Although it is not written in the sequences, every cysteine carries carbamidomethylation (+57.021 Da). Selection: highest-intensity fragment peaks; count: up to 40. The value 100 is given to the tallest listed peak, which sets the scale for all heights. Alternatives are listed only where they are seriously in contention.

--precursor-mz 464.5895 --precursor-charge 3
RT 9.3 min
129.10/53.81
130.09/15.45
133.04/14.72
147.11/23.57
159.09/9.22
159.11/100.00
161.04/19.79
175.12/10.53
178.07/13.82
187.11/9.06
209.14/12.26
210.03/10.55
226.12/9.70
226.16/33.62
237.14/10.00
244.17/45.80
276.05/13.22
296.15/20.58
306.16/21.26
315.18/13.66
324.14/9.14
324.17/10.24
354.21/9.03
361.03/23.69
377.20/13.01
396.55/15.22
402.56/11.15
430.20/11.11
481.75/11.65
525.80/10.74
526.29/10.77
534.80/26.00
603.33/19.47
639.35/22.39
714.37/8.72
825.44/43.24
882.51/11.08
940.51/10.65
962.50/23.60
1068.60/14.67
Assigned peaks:
y1-18	129.10
y1-17	130.09
y1	147.11
Imm-W	159.09
a2	159.11
b2	187.11
int VH-28	209.14
int PQ	226.12
y2-18	226.16
int VH	237.14
y2	244.17
int HW-28	296.15
b3-18	306.16
int HW	324.14
b3	324.17
int PQK	354.21
y9^3	402.56
y8-18^2	525.80
y8-17^2	526.29
y8^2	534.80
y9^2	603.33
y7	882.51
y8	1068.60
Peptide call: SVHWERPQKPK
Match probability: 99%
Modified residues: none
Monoisotopic mass: 1390.7470 Da
Bonds covered: 5 of 10
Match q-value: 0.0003
Organism: Homo sapiens
Neutral mass: 1390.747 Da
Termini: one end was not made by the enzyme
Order not fixed by the main ion series: S1-V2, E5-K9

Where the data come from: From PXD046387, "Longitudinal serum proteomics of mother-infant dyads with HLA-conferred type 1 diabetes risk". Derived from Homo sapiens. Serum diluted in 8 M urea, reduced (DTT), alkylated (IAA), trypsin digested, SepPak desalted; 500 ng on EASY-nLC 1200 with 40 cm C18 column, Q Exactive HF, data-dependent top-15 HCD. Sample conditions: material: serum; clinical group: HLA-conferred type 1 diabetes risk. Enzyme: trypsin. MS/MS on Q Exactive HF, fragmentation by HCD.